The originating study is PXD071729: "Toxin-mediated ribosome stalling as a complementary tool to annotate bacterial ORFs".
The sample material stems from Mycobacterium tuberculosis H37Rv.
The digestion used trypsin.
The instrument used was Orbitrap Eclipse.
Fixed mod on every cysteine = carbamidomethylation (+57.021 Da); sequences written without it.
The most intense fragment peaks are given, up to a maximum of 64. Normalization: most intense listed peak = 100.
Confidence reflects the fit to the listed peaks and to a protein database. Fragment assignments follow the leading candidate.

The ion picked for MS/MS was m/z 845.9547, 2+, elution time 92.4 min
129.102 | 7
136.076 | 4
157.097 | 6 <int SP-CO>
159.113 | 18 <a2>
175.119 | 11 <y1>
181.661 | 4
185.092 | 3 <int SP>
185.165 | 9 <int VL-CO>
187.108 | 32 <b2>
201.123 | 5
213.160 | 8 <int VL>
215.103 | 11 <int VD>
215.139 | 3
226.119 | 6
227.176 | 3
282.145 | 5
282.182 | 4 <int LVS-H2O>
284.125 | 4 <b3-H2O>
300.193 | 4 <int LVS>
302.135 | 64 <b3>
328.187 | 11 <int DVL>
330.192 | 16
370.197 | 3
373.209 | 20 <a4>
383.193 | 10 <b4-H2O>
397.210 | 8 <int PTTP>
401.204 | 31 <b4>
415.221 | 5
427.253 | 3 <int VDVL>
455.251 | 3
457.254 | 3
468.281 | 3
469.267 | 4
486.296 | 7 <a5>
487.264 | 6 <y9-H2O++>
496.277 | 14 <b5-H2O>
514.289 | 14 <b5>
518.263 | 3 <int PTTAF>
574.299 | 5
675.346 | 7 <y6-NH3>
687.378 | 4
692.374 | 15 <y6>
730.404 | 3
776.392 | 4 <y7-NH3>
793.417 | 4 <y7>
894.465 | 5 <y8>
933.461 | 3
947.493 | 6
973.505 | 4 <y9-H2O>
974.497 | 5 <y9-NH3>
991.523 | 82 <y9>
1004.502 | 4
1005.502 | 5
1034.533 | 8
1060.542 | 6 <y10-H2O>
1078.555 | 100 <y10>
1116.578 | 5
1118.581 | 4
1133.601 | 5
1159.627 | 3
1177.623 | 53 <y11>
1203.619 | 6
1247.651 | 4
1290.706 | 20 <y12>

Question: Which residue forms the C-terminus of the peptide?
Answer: R = arginine.

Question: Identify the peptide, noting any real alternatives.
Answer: SVDVLVSPTTPTTAFR
Assignment confidence: 99%

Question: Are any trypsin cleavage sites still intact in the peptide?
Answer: No.